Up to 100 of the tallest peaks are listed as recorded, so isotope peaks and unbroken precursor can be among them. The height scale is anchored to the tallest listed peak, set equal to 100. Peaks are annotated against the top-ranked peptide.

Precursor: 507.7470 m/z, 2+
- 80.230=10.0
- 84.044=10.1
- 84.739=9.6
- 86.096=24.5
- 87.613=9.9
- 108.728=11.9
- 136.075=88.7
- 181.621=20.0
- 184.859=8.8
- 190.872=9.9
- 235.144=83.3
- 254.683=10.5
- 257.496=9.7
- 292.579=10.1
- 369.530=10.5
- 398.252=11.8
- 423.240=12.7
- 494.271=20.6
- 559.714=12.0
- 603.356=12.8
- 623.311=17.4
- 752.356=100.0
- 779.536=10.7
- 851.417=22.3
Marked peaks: y3 +FTR at 423.240, y4 +A at 494.271, y5 +E at 623.311, y6 +E at 752.356, y7 +V at 851.417, a2 at 235.144, E-H2O immonium at 84.044, Y immonium at 136.075
Likeliest peptide: YVEEAFTR
Confidence: firm
Formula: C46H67N11O15 | Mass error: -2.3 ppm | Matched intensity: 65% | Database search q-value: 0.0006 | Organism: Arabidopsis thaliana | Measured neutral mass: 1013.479 Da

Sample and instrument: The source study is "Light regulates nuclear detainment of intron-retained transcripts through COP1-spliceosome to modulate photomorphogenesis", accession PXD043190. Taxonomy: Arabidopsis thaliana. Conditions of this sample: genotype: DCS2 overexpression (YFP tag); treatment: immunoprecipitation bait DCS2 (YFP tag). Proteolysis: trypsin. Precursors were fragmented using HCD; instrument: Orbitrap Fusion.